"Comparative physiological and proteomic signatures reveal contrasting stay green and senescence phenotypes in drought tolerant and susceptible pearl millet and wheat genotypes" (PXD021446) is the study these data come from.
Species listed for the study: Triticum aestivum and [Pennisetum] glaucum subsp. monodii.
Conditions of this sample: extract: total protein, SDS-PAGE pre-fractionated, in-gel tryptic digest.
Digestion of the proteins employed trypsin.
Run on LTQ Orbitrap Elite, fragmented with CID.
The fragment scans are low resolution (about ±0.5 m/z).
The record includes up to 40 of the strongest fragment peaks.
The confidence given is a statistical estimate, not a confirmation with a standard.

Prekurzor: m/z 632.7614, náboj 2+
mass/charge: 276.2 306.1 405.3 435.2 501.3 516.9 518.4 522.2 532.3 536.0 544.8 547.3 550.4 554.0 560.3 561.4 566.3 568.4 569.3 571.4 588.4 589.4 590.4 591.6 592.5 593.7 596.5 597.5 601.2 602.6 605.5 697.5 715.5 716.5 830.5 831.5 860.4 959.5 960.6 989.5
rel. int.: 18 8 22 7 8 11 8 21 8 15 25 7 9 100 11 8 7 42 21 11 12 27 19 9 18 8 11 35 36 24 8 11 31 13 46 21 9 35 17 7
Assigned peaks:
y2 +TR 276.2
y3 +E 405.3
y4 +Y 568.4
y5 +F 715.5
y6 +D 830.5
y7 +E 959.5
y8(2+) +M(ox) 554.0
y9(2+) +S 597.5
b3 +ASM(ox) 306.1
b4 +E 435.2
b7 +DFY 860.4
b8 +E 989.5
b5-H2O 532.3
y4-H2O or b5 550.4
y5-H2O or b6 697.5
y4+i 569.3
y5+i 716.5
y6+i 831.5
y7+i 960.6
Possible identities:
#1 ASM(ox)EDFYETR [very strong]
PTMs: oxidation on M3 | Elemental formula: C53H77N13O21S | Monoisotopic mass: 1263.5078 Da | Share of listed intensity explained: 60% | Bond coverage: 8 of 9 | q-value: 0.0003 | Residues the ladder does not order: T9-R10